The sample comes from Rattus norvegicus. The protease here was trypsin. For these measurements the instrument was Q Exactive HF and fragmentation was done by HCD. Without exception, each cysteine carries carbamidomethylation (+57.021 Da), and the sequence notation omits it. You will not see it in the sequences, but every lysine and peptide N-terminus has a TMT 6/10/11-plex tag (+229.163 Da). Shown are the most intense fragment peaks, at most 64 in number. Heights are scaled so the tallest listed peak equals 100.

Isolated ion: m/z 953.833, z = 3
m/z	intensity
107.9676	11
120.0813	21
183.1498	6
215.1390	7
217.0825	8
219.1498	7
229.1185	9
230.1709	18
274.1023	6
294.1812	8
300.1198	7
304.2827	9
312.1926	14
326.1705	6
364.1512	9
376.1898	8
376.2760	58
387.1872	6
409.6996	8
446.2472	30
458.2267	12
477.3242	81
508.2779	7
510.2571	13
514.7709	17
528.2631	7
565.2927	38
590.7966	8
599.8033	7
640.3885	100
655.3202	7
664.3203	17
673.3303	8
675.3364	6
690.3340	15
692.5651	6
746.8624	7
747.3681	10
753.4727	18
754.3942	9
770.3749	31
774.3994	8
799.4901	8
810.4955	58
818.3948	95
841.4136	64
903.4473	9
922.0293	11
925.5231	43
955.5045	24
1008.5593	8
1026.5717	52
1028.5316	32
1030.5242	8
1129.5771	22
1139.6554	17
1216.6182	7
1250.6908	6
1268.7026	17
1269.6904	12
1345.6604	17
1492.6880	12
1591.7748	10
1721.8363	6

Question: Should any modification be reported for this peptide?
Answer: Modified: yes (oxidation on M4).

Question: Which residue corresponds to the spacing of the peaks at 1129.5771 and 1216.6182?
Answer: It works out to 87.0411, which fits serine (S) (residue mass 87.0320).

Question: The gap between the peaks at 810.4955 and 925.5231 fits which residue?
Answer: The residue matching the gap of 115.0276 is aspartate (D), residue mass 115.0269.

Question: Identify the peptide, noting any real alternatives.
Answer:
#1 SEPM(+15.99)QPLTSEFVELTDGLYTK (secure)

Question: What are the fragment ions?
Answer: 120.0813 [immonium F]; 215.1390 [internal-LT]; 217.0825 [internal-SE]; 229.1185 [internal-VE]; 230.1709 [whole tag]; 274.1023 [internal-TDG]; 294.1812 [internal-PLT-H2O]; 312.1926 [internal-PLT]; 364.1512 [internal-SEF]; 376.1898 [internal-EFV]; 376.2760 [y1]; 387.1872 [internal-LTDG]; 446.2472 [b2]; 477.3242 [y2]; 640.3885 [y3]; 675.3364 [internal-PLTSEF]; 690.3340 [b4]; 753.4727 [y4]; 754.3942 [b5-CH4SO]; 810.4955 [y5]; 818.3948 [b5]; 925.5231 [y6]; 1008.5593 [y7-H2O]; 1026.5717 [y7]; 1028.5316 [b7]; 1129.5771 [b8]; 1139.6554 [y8]; 1216.6182 [b9]; 1250.6908 [y9-H2O]; 1268.7026 [y9]; 1345.6604 [b10]

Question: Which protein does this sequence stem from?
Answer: Polynucleotide 5'-hydroxyl-kinase NOL9 (Nol9, A0A8I5YBW7), residues 456 to 476.